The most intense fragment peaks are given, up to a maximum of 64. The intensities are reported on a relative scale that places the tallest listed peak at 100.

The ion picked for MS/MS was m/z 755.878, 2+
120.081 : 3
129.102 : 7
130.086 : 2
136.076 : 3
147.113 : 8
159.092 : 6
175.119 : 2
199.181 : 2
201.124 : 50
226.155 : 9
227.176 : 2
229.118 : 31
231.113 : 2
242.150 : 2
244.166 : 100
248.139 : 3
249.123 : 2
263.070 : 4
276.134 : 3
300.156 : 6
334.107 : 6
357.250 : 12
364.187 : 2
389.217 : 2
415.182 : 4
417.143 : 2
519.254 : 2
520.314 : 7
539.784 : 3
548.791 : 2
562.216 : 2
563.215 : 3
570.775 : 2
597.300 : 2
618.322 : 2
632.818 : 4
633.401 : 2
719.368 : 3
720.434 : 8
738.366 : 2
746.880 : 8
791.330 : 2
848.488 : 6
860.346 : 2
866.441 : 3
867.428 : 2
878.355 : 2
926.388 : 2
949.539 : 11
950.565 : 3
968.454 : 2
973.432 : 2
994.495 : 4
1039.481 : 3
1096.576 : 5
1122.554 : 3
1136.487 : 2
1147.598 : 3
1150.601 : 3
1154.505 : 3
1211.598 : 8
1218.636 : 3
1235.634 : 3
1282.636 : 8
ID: DIADM(+15.99)TQSIYIPK [99%]
Modified residues: oxidation on M5; Intensity explained: 81%; Backbone bonds with an ion: 11 of 12; Taxon: Pristionchus pacificus; Precursor neutral mass: 1509.741 Da
Peak annotations:
120.081 : 3 ?
129.102 : 7 y1-H2O+
130.086 : 2 y1-NH3+
136.076 : 3 immonium Y
147.113 : 8 y1+
159.092 : 6 ?
175.119 : 2 ?
199.181 : 2 ?
201.124 : 50 a2+
226.155 : 9 y2-H2O+
227.176 : 2 ?
229.118 : 31 b2+
231.113 : 2 ?
242.150 : 2 ?
244.166 : 100 y2+
248.139 : 3 ?
249.123 : 2 ?
263.070 : 4 internal DM(+15.99)
276.134 : 3 ?
300.156 : 6 b3+
334.107 : 6 internal ADM(+15.99)
357.250 : 12 y3+
364.187 : 2 internal SIY
389.217 : 2 ?
415.182 : 4 b4+
417.143 : 2 ?
519.254 : 2 ?
520.314 : 7 y4+
539.784 : 3 y9-H2O++
548.791 : 2 y9++
562.216 : 2 b5+
563.215 : 3 ?
570.775 : 2 ?
597.300 : 2 y10-H2O++
618.322 : 2 ?
632.818 : 4 y11-H2O++
633.401 : 2 y5+
719.368 : 3 ?
720.434 : 8 y6+
738.366 : 2 ?
746.880 : 8 ?
791.330 : 2 b7+
848.488 : 6 y7+
860.346 : 2 b8-H2O+
866.441 : 3 ?
867.428 : 2 ?
878.355 : 2 b8+
926.388 : 2 ?
949.539 : 11 y8+
950.565 : 3 ?
968.454 : 2 ?
973.432 : 2 b9-H2O+
994.495 : 4 ?
1039.481 : 3 ?
1096.576 : 5 y9+
1122.554 : 3 ?
1136.487 : 2 b10-H2O+
1147.598 : 3 y10-CH4SO+
1150.601 : 3 ?
1154.505 : 3 b10+
1211.598 : 8 y10+
1218.636 : 3 y11-CH4SO+
1235.634 : 3 ?
1282.636 : 8 y11+

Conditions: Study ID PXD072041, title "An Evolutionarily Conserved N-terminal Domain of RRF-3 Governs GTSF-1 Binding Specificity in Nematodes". Species listed for the study: Caenorhabditis briggsae and Pristionchus pacificus. Experimental condition: material: whole animals (gravid adults); genotype: wild type; treatment: IgG control (rabbit IgG); time: adult; extract: immunoprecipitation. The digest was prepared with trypsin. Recorded with HCD fragmentation (instrument: Q Exactive Plus).